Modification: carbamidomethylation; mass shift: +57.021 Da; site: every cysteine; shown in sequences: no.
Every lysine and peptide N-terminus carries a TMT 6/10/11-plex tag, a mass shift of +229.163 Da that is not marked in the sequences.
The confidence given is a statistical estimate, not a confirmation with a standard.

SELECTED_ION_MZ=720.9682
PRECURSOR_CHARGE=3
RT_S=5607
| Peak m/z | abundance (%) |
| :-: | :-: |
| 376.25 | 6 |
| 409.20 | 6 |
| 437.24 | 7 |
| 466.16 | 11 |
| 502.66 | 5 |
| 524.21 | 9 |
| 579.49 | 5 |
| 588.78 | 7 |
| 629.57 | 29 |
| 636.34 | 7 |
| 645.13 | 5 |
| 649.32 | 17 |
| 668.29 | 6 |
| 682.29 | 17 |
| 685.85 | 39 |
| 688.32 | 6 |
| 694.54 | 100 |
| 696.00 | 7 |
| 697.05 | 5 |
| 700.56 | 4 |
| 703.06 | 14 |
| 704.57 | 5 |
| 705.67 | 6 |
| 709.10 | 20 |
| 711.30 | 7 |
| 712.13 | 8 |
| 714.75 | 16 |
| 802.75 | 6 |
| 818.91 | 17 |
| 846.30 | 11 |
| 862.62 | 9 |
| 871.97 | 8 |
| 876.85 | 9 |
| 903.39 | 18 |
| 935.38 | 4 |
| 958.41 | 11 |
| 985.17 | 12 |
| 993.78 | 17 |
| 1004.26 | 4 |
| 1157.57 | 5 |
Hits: {"SCS[+79.9663]LDLGDTGGCYGYAR": "75%", "S[+79.9663]CSLDLGDTGGCYGYAR": "25%"}
Source protein: Leucine-rich repeat and fibronectin type-III domain-containing protein 4 (Lrfn4, Q80XU8)
Residues: 583-599
Neutral mass: 2159.883 Da
Assigned peaks under the best match:
mz,ion
694.54,y13-NH3 2+
903.39,y8
649.32,b10-H2O 2+
993.78,b16 2+
703.06,y13 2+
985.17,b6 or b16-H2O 2+
846.30,y7
958.41,b15 2+
466.16,y4
876.85,b14 2+
588.78,y11 2+
636.34,y12-H2O 2+
409.20,y3
645.13,y12 2+
1157.57,b8
502.66,y9 2+
1004.26,y9

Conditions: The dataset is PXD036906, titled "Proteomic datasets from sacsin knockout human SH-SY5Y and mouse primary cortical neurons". Material from Mus musculus was analysed. The protease here was trypsin. Fragmentation technique: CID. The fragment scans are low resolution (about ±0.5 m/z).